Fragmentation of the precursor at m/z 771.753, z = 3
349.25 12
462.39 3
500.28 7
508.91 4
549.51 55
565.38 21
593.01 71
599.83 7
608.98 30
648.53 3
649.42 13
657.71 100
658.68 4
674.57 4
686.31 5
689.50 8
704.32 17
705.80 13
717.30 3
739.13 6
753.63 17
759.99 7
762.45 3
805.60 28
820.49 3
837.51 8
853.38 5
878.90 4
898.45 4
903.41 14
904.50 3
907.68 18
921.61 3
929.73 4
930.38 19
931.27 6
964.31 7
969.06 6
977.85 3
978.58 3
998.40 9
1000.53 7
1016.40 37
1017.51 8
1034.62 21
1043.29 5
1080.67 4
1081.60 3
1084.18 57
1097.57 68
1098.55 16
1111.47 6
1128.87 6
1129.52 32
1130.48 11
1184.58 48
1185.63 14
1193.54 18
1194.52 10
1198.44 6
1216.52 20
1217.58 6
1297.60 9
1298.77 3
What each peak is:
837.51 → y7
1000.53 → y8 +Y
1097.57 → y9 +P
549.51 → y9++
1184.58 → y10 +S
593.01 → y10++
1297.60 → y11 +I
649.42 → y11++
705.80 → y12++ +I
805.60 → y15++ +AGA
878.90 → y16++ +F
907.68 → y17++ +G
500.28 → b5
704.32 → b7 +GF
903.41 → b10 +AGA
1016.40 → b11 +I
508.91 → b11++
1129.52 → b12 +I
565.38 → b12++
1216.52 → b13 +S
608.98 → b13++
657.71 → b14++ +P
921.61 → b18++
1084.18 → b21++ +LLV
898.45 → y17-H2O++
686.31 → b7-H2O
998.40 → b11-H2O
599.83 → b13-H2O++
969.06 → b19-H2O++
904.50 → b10 13C
1017.51 → b11 13C
1098.55 → y9 13C
1130.48 → b12 13C
1185.63 → y10 13C
1217.58 → b13 13C
1298.77 → y11 13C
Call: LDSALGFAGAIISPYYDSLLVK, very high, 99%
Elemental formula: C109H169N23O32 | Matched intensity: 79% | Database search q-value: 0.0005

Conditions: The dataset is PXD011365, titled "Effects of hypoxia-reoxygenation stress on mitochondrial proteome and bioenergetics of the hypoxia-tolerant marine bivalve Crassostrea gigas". The sample originates from Magallana gigas. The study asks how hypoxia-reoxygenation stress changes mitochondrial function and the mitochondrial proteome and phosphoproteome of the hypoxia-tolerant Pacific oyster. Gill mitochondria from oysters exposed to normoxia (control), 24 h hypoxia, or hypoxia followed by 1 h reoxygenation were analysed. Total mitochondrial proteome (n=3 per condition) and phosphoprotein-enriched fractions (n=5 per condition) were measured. Protease for the digest: trypsin. Method used for fragmentation: CID. Expect fragment mass errors of up to 0.5 m/z.